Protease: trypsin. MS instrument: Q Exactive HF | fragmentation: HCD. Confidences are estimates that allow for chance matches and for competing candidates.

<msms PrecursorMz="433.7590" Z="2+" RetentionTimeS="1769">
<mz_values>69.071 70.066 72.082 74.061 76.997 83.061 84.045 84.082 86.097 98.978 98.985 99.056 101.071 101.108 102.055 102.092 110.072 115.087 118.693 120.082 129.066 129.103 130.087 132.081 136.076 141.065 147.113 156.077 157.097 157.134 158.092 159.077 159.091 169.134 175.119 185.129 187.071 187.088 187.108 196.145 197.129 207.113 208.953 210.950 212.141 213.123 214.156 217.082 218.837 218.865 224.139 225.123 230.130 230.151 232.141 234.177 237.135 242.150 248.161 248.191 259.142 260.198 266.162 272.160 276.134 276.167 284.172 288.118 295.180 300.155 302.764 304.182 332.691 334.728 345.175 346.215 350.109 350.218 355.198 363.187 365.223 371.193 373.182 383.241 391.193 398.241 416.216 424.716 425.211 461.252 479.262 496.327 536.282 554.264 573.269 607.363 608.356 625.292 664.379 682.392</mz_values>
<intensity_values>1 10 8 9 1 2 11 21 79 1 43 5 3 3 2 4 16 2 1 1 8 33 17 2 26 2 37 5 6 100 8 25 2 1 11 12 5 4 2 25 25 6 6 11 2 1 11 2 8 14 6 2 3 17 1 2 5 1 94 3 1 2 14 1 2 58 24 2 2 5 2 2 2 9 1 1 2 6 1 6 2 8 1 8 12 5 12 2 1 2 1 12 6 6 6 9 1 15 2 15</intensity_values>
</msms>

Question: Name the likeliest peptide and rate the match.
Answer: AIE[Carbamidomethyl]LVHK
ID confidence: very likely

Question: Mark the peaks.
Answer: 72.082 (immonium V); 84.082 (immonium K-NH3); 86.097 (immonium L/I); 101.108 (immonium K); 110.072 (immonium H); 129.103 (y1-H2O); 130.087 (y1-NH3); 147.113 (y1); 157.134 (a2); 185.129 (b2); 266.162 (y2-H2O); 284.172 (y2); 332.691 (y5-H2O^2+); 350.218 (internal LVH); 371.193 (b3); 383.241 (y3); 398.241 (y6^2+); 496.327 (y4); 536.282 (internal E[Carbamidomethyl]LVH); 664.379 (y5-H2O); 682.392 (y5)

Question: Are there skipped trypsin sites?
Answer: None were missed.

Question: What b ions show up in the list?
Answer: b2 and b3.

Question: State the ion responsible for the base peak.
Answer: That peak, m/z 157.134, is a2: the first 2 residues (AI), charge 1+, minus CO.

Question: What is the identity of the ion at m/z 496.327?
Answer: You are looking at y4 at m/z 496.327, which corresponds to the last 4 residues (LVHK), charge 1+.